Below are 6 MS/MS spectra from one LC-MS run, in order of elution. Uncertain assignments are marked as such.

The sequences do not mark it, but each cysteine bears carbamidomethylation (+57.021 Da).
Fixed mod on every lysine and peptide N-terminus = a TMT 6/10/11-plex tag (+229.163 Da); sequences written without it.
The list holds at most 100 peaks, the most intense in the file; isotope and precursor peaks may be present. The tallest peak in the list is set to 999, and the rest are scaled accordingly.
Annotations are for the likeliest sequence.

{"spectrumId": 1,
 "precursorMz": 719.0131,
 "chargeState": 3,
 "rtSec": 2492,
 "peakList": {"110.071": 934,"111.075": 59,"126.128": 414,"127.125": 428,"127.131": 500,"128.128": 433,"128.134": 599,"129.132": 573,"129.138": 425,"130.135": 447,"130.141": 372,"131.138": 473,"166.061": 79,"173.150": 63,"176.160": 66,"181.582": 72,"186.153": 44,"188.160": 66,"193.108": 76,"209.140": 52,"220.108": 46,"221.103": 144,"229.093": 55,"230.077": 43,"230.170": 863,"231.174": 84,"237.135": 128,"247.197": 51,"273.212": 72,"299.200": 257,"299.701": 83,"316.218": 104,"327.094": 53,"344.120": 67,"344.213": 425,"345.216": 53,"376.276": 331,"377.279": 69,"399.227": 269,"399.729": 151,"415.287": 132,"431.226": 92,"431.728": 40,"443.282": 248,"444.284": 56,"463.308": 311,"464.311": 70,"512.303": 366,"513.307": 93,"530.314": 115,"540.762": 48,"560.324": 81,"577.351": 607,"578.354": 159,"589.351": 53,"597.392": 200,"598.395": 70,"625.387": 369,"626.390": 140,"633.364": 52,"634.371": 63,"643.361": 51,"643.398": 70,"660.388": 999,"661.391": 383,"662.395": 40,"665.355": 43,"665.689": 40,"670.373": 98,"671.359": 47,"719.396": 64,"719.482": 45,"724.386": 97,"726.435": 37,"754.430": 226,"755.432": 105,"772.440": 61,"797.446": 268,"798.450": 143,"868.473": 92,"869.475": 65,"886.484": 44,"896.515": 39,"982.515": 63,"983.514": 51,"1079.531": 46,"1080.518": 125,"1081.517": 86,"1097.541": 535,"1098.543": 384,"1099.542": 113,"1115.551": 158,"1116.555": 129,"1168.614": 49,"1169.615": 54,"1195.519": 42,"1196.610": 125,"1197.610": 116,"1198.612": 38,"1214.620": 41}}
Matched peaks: [(376.276, "y1"), (463.308, "y2"), (577.351, "y3"), (724.386, "y4"), (431.226, "y5++"), (344.213, "b1"), (443.282, "b2"), (1195.519, "b8"), (560.324, "y3-NH3"), (660.388, "y4-CH4SO"), (797.446, "y5-CH4SO"), (399.227, "y5-CH4SO++"), (896.515, "y6-CH4SO"), (512.303, "b3-H3PO4"), (625.387, "b4-H3PO4"), (754.430, "b5-H3PO4"), (868.473, "b6-H3PO4"), (982.515, "b7-H3PO4"), (1097.541, "b8-H3PO4"), (1196.610, "b9-H3PO4"), (316.218, "a1"), (415.287, "a2"), (209.140, "int(VH-CO)"), (229.093, "int(NN)"), (230.077, "int(ND)"), (237.135, "int(VH)"), (344.120, "int(NND)"), (110.071, "imm(H)"), (230.170, "whole tag"), (126.128, "tag reporter"), (127.125, "tag reporter"), (127.131, "tag reporter"), (128.128, "tag reporter"), (128.134, "tag reporter"), (129.132, "tag reporter"), (129.138, "tag reporter"), (130.135, "tag reporter"), (130.141, "tag reporter"), (131.138, "tag reporter"), (111.075, "imm(H) isotope"), (231.174, "whole tag isotope"), (345.216, "b1 isotope"), (377.279, "y1 isotope"), (399.729, "y5-CH4SO++ isotope"), (431.728, "y5++ isotope"), (444.284, "b2 isotope"), (464.311, "y2 isotope"), (513.307, "b3-H3PO4 isotope"), (578.354, "y3 isotope"), (626.390, "b4-H3PO4 isotope"), (661.391, "y4-CH4SO isotope"), (662.395, "y4-CH4SO 2nd isotope"), (755.432, "b5-H3PO4 isotope"), (798.450, "y5-CH4SO isotope"), (869.475, "b6-H3PO4 isotope"), (983.514, "b7-H3PO4 isotope"), (1098.543, "b8-H3PO4 isotope"), (1099.542, "b8-H3PO4 2nd isotope"), (1197.610, "b9-H3PO4 isotope"), (1198.612, "b9-H3PO4 2nd isotope")]
Candidate: NVS(ph)IENNDVHM(ox)NSK (very high, 99%)
Molecular formula: C80[13C]8H146N23[15N]2O33PS | Species: Plasmodium falciparum | Order not shown by the fragments: S3-D8

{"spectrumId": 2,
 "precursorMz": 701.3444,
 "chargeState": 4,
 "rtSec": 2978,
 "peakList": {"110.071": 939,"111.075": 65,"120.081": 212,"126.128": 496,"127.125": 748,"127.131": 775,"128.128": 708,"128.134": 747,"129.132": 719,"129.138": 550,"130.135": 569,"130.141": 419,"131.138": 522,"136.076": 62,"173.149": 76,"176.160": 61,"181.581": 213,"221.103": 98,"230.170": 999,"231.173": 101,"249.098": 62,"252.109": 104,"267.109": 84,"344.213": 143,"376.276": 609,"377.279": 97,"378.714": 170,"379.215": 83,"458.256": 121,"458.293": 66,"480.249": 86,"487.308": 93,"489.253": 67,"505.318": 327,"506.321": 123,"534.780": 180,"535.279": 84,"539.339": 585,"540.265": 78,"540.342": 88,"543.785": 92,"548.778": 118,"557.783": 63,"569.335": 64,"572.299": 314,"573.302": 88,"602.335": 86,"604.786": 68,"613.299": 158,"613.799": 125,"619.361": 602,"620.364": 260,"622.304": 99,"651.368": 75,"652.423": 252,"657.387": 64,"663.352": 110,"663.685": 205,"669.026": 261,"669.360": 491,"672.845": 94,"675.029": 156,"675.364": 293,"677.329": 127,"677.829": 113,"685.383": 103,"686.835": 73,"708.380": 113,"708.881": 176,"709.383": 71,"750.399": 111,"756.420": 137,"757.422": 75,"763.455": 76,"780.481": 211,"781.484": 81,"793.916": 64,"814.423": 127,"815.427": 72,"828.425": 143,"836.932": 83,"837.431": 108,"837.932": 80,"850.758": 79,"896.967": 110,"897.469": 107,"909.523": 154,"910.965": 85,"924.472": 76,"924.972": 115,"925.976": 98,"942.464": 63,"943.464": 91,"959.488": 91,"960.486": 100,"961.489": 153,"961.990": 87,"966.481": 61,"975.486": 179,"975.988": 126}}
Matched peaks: [(376.276, "y1"), (505.318, "y2"), (619.361, "y3"), (756.420, "y4"), (378.714, "y4++"), (344.213, "b1"), (458.256, "b2"), (572.299, "b3"), (685.383, "b4"), (814.423, "b5"), (943.464, "b6"), (708.380, "b8++"), (487.308, "y2-H2O"), (602.335, "y3-NH3"), (836.932, "b11-H3PO4++"), (657.387, "a4"), (110.071, "imm(H)"), (120.081, "imm(F)"), (230.170, "whole tag"), (126.128, "tag reporter"), (127.125, "tag reporter"), (127.131, "tag reporter"), (128.128, "tag reporter"), (128.134, "tag reporter"), (129.132, "tag reporter"), (129.138, "tag reporter"), (130.135, "tag reporter"), (130.141, "tag reporter"), (131.138, "tag reporter"), (111.075, "imm(H) isotope"), (231.173, "whole tag isotope"), (377.279, "y1 isotope"), (379.215, "y4++ isotope"), (506.321, "y2 isotope"), (573.302, "b3 isotope"), (620.364, "y3 isotope"), (708.881, "b8++ isotope"), (709.383, "b8++ 2nd isotope"), (757.422, "y4 isotope"), (815.427, "b5 isotope"), (837.431, "b11-H3PO4++ isotope"), (837.932, "b11-H3PO4++ 2nd isotope")]
Candidate: NNNIEEKDT(ph)SSFEHNEK (moderate, 70%); NNNIEEKDTS(ph)SFEHNEK (very low, 20%); NNNIEEKDTSS(ph)FEHNEK (very low, 10%)
Species: Plasmodium falciparum

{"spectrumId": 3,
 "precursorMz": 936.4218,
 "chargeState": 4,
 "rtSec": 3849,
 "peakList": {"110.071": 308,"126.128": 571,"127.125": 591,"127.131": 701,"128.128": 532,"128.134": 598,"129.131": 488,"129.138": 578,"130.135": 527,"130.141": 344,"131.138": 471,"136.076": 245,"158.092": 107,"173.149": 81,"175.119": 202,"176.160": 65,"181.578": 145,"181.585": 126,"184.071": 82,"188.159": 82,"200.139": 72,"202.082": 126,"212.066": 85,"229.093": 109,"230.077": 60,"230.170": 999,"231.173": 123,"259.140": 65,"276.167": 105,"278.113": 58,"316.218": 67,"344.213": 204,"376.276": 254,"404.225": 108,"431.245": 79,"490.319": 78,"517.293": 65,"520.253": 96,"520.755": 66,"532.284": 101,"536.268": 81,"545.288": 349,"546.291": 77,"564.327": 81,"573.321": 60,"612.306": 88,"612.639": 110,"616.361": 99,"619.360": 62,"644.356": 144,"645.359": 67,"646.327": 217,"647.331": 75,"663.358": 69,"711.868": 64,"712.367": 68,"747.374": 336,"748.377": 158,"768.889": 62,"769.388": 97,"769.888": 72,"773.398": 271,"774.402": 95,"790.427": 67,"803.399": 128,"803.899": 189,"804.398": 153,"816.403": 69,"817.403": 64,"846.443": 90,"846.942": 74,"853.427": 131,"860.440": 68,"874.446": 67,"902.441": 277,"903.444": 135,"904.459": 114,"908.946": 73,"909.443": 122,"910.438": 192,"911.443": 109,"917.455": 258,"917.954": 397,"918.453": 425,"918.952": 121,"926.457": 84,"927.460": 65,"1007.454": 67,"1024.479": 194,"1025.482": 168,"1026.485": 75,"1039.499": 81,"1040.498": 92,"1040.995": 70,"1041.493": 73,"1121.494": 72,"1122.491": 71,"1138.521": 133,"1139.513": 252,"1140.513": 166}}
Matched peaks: [(175.119, "y1"), (276.167, "y2"), (404.225, "y3"), (532.284, "y4"), (646.327, "y5"), (747.374, "y6"), (910.438, "y7"), (1024.479, "y8"), (1138.521, "y9"), (344.213, "b1"), (431.245, "b2"), (545.288, "b3"), (644.356, "b4"), (773.398, "b5"), (902.441, "b6"), (1039.499, "b7"), (520.253, "b7++"), (711.868, "b10++"), (768.889, "b11++"), (158.092, "y1-NH3"), (259.140, "y2-NH3"), (1007.454, "y8-NH3"), (1121.494, "y9-NH3"), (803.399, "b12-H3PO4++"), (917.455, "b14-H3PO4++"), (316.218, "a1"), (517.293, "a3"), (616.361, "a4"), (874.446, "a6"), (184.071, "int(SN-H2O)"), (202.082, "int(SN)"), (229.093, "int(NN)"), (278.113, "int(NY)"), (110.071, "imm(H)"), (136.076, "imm(Y)"), (230.170, "whole tag"), (126.128, "tag reporter"), (127.125, "tag reporter"), (127.131, "tag reporter"), (128.128, "tag reporter"), (128.134, "tag reporter"), (129.131, "tag reporter"), (129.138, "tag reporter"), (130.135, "tag reporter"), (130.141, "tag reporter"), (131.138, "tag reporter"), (231.173, "whole tag isotope"), (520.755, "b7++ isotope"), (546.291, "b3 isotope"), (645.359, "b4 isotope"), (647.331, "y5 isotope"), (712.367, "b10++ isotope"), (748.377, "y6 isotope"), (769.388, "b11++ isotope"), (769.888, "b11++ 2nd isotope"), (774.402, "b5 isotope"), (803.899, "b12-H3PO4++ isotope"), (804.398, "b12-H3PO4++ 2nd isotope"), (903.444, "b6 isotope"), (911.443, "y7 isotope"), (917.954, "b14-H3PO4++ isotope"), (918.453, "b14-H3PO4++ 2nd isotope"), (918.952, "b14-H3PO4++ 3rd isotope"), (1025.482, "y8 isotope"), (1026.485, "y8 2nd isotope"), (1040.498, "b7 isotope"), (1041.493, "b7 2nd isotope"), (1122.491, "y9-NH3 isotope")]
Candidate: NSNVEEHLRNNS(ph)IDMNNSNINNYTNQQTR (high, 95%)
Molecular formula: C144[13C]4H238N50[15N]O59PS | Order not shown by the fragments: L8-N10, S12-I20

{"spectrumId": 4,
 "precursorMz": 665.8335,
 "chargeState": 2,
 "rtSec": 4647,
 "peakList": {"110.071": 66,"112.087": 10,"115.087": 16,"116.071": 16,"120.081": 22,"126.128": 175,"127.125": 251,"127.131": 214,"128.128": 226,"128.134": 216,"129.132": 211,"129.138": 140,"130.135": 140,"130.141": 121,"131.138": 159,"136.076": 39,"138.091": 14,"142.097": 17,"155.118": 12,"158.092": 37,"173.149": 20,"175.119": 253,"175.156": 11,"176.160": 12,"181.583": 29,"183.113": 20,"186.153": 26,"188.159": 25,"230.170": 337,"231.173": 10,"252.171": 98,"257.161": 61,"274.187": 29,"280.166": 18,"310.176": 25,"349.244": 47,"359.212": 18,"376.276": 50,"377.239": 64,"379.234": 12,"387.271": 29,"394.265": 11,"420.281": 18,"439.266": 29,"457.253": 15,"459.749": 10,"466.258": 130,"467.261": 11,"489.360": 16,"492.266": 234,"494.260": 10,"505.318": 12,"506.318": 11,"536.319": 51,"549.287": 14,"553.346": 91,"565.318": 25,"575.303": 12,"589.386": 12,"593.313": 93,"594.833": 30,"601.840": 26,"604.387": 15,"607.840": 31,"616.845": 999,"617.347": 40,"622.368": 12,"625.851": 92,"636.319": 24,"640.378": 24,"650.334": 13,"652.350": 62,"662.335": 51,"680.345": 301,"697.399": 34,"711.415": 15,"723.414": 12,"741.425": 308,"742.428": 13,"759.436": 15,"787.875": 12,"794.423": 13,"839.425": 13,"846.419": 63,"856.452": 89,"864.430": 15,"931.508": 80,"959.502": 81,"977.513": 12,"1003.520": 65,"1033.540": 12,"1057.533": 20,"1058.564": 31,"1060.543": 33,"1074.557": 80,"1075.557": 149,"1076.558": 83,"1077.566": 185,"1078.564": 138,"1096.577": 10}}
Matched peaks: [(175.119, "y1"), (274.187, "y2"), (387.271, "y3"), (377.239, "b1"), (492.266, "b2"), (593.313, "b3"), (680.345, "b4"), (158.092, "y1-NH3"), (257.161, "y2-NH3"), (553.346, "y5-H3PO4"), (640.378, "y6-H3PO4"), (741.425, "y7-H3PO4"), (856.452, "y8-H3PO4"), (575.303, "b3-H2O"), (662.335, "b4-H2O"), (846.419, "b6-H3PO4"), (959.502, "b7-H3PO4"), (1058.564, "b8-H3PO4"), (349.244, "a1"), (565.318, "a3"), (652.350, "a4"), (616.845, "parent-H3PO4++"), (112.087, "imm(R-NH3)"), (120.081, "imm(F)"), (230.170, "whole tag"), (126.128, "tag reporter"), (127.125, "tag reporter"), (127.131, "tag reporter"), (128.128, "tag reporter"), (128.134, "tag reporter"), (129.132, "tag reporter"), (129.138, "tag reporter"), (130.135, "tag reporter"), (130.141, "tag reporter"), (131.138, "tag reporter"), (231.173, "whole tag isotope"), (617.347, "parent-H3PO4++ isotope"), (742.428, "y7-H3PO4 isotope")]
Candidate: FDTSPS(ph)IVR (high, 95%)
Molecular formula: C53[13C]4H93N13[15N]O20P | Species: Plasmodium falciparum | Order not shown by the fragments: P5-S6

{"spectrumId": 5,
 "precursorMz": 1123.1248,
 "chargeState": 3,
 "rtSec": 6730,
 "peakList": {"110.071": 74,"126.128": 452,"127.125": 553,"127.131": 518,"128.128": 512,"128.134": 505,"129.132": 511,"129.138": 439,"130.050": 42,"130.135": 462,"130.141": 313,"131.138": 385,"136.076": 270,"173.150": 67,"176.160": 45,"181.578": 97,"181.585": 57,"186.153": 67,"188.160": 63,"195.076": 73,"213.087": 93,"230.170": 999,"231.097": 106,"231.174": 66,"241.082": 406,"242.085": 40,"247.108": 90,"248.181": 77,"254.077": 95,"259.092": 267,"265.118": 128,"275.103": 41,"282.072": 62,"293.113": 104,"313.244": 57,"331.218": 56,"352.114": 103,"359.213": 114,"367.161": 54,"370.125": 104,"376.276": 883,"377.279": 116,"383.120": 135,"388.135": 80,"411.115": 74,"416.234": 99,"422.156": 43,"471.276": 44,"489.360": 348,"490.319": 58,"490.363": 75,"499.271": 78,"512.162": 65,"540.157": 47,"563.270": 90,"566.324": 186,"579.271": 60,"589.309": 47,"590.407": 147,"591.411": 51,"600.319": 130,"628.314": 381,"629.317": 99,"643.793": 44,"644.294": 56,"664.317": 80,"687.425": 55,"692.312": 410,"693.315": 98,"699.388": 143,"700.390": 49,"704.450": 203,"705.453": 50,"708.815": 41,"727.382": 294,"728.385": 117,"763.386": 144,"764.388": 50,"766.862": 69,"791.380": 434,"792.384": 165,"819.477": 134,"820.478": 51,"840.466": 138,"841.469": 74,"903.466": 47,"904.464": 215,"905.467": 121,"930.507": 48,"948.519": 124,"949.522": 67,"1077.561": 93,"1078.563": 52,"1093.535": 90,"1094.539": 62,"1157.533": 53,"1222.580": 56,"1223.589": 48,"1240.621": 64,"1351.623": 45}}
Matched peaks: [(376.276, "y1"), (489.360, "y2"), (590.407, "y3"), (704.450, "y4"), (819.477, "y5"), (948.519, "y6"), (1077.561, "y7"), (1240.621, "y8"), (359.213, "b1"), (416.234, "b2"), (563.270, "b3"), (692.312, "b4"), (791.380, "b5"), (904.464, "b6"), (687.425, "y4-NH3"), (930.507, "y6-H2O"), (499.271, "b3-CH4SO"), (628.314, "b4-CH4SO"), (727.382, "b5-CH4SO"), (840.466, "b6-CH4SO"), (331.218, "a1"), (664.317, "a4"), (763.386, "a5"), (370.125, "int(EEE-H2O)"), (388.135, "int(EEE)"), (422.156, "int(EEY)"), (136.076, "imm(Y)"), (230.170, "whole tag"), (126.128, "tag reporter"), (127.125, "tag reporter"), (127.131, "tag reporter"), (128.128, "tag reporter"), (128.134, "tag reporter"), (129.132, "tag reporter"), (129.138, "tag reporter"), (130.135, "tag reporter"), (130.141, "tag reporter"), (131.138, "tag reporter"), (231.174, "whole tag isotope"), (377.279, "y1 isotope"), (490.363, "y2 isotope"), (591.411, "y3 isotope"), (629.317, "b4-CH4SO isotope"), (693.315, "b4 isotope"), (705.453, "y4 isotope"), (728.385, "b5-CH4SO isotope"), (764.388, "a5 isotope"), (792.384, "b5 isotope"), (820.478, "y5 isotope"), (841.469, "b6-CH4SO isotope"), (905.467, "b6 isotope"), (949.522, "y6 isotope"), (1078.563, "y7 isotope")]
Candidate: EGM(ox)EVLS(ph)S(ph)DEEEEEEYEEDNTLK (high, 95%)
Molecular formula: C127[13C]8H211N27[15N]2O64P2S | Species: Plasmodium falciparum | Order not shown by the fragments: S7-E15

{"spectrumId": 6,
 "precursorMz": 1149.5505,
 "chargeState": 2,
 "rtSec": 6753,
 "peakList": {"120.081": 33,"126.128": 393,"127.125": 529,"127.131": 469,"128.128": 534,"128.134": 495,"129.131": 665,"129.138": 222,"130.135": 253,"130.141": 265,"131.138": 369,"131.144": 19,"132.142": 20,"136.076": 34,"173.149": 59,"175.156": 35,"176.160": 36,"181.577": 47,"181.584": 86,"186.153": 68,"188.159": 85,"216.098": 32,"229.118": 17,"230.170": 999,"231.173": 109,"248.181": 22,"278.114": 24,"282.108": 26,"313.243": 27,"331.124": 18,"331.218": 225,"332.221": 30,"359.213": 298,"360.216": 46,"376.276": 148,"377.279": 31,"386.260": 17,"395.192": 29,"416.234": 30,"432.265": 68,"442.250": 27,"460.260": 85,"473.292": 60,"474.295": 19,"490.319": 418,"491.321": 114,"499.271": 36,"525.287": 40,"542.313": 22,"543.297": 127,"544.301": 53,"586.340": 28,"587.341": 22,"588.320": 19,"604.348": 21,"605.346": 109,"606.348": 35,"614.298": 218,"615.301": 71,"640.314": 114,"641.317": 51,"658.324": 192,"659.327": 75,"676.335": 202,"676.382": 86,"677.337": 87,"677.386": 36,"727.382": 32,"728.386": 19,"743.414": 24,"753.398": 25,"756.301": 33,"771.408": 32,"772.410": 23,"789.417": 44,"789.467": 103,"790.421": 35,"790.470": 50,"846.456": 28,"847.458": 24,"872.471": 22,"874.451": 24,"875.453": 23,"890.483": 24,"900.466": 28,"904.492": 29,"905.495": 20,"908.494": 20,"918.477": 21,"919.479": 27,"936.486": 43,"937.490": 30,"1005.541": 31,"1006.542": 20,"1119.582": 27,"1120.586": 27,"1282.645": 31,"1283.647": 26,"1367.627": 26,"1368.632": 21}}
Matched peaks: [(376.276, "y1"), (490.319, "y2"), (605.346, "y3"), (676.382, "y4"), (789.467, "y5"), (904.492, "y6"), (1005.541, "y7"), (1119.582, "y8"), (359.213, "b1"), (460.260, "b2"), (676.335, "b4"), (789.417, "b5"), (936.486, "b6"), (473.292, "y2-NH3"), (588.320, "y3-NH3"), (442.250, "b2-H2O"), (543.297, "b3-H2O"), (658.324, "b4-H2O"), (771.408, "b5-H2O"), (918.477, "b6-H2O"), (331.218, "a1"), (432.265, "a2"), (908.494, "a6"), (216.098, "int(NT)"), (229.118, "int(DL)"), (331.124, "int(NTD)"), (120.081, "imm(F)"), (136.076, "imm(Y)"), (230.170, "whole tag"), (126.128, "tag reporter"), (127.125, "tag reporter"), (127.131, "tag reporter"), (128.128, "tag reporter"), (128.134, "tag reporter"), (129.131, "tag reporter"), (129.138, "tag reporter"), (130.135, "tag reporter"), (130.141, "tag reporter"), (131.138, "tag reporter"), (131.144, "tag reporter"), (132.142, "tag reporter isotope"), (231.173, "whole tag isotope"), (332.221, "a1 isotope"), (360.216, "b1 isotope"), (377.279, "y1 isotope"), (474.295, "y2-NH3 isotope"), (491.321, "y2 isotope"), (544.301, "b3-H2O isotope"), (606.348, "y3 isotope"), (659.327, "b4-H2O isotope"), (677.337, "b4 isotope"), (677.386, "y4 isotope"), (772.410, "b5-H2O isotope"), (790.421, "b5 isotope"), (790.470, "y5 isotope"), (905.495, "y6 isotope"), (937.490, "b6 isotope"), (1006.542, "y7 isotope"), (1120.586, "y8 isotope")]
Candidate: ETTDLFY(ph)NTDLADNK (high, 90%)
Molecular formula: C92[13C]8H155N20[15N]2O37P | Species: Plasmodium falciparum | Order not shown by the fragments: T3-D4

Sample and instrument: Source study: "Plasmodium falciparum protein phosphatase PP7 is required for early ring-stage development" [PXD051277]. The sample was taken from Plasmodium falciparum 3D7. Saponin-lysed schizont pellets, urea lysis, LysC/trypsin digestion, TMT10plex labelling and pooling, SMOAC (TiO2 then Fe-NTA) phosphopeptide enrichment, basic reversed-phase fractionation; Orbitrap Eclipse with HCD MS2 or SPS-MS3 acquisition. The sample: strain: 3D7 DiCre PP7-HA:loxP; material: schizonts (saponin-lysed parasite pellet); medium: RPMI 1640 with Albumax II in human erythrocytes; extract: SMOAC phosphopeptide enrichment, basic reversed-phase fractionation; tmt channels: vehicle (DMSO) vs rapamycin-induced PP7 disruption, 5 each; fraction: fraction 4. enzyme=trypsin. Instrument: Orbitrap Eclipse, HCD.